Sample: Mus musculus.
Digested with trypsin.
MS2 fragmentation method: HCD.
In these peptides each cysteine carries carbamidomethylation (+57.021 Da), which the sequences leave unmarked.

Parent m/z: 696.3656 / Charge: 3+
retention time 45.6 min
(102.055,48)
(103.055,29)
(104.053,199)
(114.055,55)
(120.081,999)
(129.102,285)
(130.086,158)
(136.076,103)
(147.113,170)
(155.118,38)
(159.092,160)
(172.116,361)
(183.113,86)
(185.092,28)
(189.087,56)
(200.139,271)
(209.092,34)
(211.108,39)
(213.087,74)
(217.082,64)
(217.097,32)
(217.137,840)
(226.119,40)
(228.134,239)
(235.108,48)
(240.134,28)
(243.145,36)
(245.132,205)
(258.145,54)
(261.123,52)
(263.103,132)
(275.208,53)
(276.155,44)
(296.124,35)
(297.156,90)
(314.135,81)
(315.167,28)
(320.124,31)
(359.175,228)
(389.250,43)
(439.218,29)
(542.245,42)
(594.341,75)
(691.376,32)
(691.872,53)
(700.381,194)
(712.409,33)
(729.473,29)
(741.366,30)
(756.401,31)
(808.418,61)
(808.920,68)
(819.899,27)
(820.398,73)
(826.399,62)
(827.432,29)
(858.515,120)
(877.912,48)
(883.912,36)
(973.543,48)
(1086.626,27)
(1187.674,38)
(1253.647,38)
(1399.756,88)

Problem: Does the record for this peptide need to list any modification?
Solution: No, none.

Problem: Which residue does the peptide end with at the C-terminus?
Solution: The residue is lysine (K).

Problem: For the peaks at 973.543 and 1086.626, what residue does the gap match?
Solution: Observed difference: 113.083. Matching residue: leucine or isoleucine (L/I). Residue mass: 113.084.

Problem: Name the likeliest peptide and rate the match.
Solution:
  MINLSEPDTIDERAINKK: near certain

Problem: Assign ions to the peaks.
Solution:
217.14: a2
129.10: y1-H2O
359.18: b3
245.13: b2
104.05: immonium M
700.38: y12++
147.11: y1
130.09: y1-NH3
858.52: y7
297.16: int NLS-H2O
1399.76: y12
314.14: int SEP
594.34: y10++
808.92: y14++ M+1
808.42: y14++
691.87: y12-NH3++
275.21: y2
973.54: y8
102.06: immonium E
389.25: y3
542.25: int PDTID
1187.67: y10
296.12: int SEP-H2O
691.38: y12-H2O++
729.47: y6
315.17: int NLS
1086.63: y9

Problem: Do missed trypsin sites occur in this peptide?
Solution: 2 skipped, after R13 and K17.

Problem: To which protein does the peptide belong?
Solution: Plastin-1 (Pls1, Q3V0K9), residues 168 to 185.